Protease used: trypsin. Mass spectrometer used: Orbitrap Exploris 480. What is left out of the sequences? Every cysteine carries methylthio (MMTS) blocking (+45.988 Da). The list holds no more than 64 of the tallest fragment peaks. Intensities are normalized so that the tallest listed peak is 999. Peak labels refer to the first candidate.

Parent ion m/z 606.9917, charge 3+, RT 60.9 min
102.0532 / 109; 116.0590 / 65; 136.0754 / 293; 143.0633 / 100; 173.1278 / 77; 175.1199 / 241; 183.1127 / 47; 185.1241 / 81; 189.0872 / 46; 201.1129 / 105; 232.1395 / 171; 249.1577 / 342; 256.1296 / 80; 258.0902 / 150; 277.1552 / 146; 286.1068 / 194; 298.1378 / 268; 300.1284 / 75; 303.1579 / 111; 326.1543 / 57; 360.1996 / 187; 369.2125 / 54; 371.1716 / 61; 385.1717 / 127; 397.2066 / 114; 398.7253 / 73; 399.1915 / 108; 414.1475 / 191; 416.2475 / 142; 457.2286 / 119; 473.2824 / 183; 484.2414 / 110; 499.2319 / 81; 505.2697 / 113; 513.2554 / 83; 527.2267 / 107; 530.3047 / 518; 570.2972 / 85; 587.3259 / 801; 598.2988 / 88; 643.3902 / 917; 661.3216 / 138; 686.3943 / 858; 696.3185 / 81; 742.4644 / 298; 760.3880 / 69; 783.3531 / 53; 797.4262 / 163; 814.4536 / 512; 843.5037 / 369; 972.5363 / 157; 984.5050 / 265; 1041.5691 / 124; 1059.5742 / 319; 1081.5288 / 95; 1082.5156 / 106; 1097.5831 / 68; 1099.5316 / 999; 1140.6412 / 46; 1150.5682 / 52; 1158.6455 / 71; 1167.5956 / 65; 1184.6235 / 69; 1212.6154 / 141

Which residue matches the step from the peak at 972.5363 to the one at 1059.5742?
A residue mass of 87.0320, that of serine (S), matches the observed gap of 87.0379.

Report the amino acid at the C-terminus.
That is arginine (R).

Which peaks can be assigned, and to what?
  175.1199 y1 +R
  530.3047 y4 +NIQ
  643.3902 y5 +I
  742.4644 y6 +V
  843.5037 y7 +T
  972.5363 y8 +E
  1059.5742 y9 +S
  1158.6455 y10 +V
  277.1552 b2 +IY
  661.3216 b6
  760.3880 b7 +V
  1041.5691 y9-H2O
  1140.6412 y10-H2O
  249.1577 a2
  256.1296 int SPA
  298.1378 int PAE
  385.1717 int SPAE
  397.2066 int PAEV
  484.2414 int PAEVS
  136.0754 imm(Y)

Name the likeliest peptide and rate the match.
  IYSPAEVSETVINIQR	0.99

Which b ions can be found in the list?
b2, b6 and b7.

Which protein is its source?
Guanylate cyclase (EOD39_8564, A0A662YZ26, Acipenser ruthenus), residues 1400 to 1415; number of other genes with the same peptide: 1.

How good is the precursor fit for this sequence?
Calculated m/z 606.9914 implies an error of +0.5 ppm.

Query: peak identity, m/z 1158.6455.
That's y10 at m/z 1158.6455, in other words the last 10 residues (VSETVINIQR), charge 1+.